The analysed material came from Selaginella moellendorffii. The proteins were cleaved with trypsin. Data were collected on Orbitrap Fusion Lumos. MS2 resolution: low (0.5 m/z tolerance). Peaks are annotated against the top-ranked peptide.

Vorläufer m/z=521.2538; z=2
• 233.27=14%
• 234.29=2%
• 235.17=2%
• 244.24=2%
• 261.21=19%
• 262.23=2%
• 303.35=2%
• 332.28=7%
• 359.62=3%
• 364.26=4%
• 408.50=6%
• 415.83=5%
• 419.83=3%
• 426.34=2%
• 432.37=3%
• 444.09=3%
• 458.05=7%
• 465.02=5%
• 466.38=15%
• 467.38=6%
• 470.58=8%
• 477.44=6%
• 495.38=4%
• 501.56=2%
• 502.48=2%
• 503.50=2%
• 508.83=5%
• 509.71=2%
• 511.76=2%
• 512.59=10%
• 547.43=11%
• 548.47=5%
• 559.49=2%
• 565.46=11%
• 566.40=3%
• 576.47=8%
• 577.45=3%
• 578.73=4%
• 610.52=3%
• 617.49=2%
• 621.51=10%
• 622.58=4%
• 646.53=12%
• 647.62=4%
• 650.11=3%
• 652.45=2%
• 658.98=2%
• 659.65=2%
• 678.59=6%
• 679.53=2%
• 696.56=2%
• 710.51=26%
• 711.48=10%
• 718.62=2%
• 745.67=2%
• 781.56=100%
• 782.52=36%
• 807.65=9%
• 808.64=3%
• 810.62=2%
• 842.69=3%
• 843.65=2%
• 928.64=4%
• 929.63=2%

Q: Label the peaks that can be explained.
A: y4 (432.37), y5 +D (547.43), y6 +Y (710.51), y7 +A (781.56), y8 +F (928.64), b2 +LF (261.21), b3 +A (332.28), b4 +Y (495.38), b5 +D (610.52), b4-H2O (477.44), a2 (233.27), parent-H2O^2+ (512.59), y5 isotope (548.47), y6 isotope (711.48), y7 isotope (782.52), y8 isotope (929.63)

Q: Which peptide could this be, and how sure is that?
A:
- LFAYDDAAR (confidence 99%)

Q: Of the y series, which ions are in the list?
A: y4, y5, y6, y7 and y8.

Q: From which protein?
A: catalase (SELMODRAFT_106736, D8S1Z6), residues 357 to 365; it is shared, with other genes numbering 1.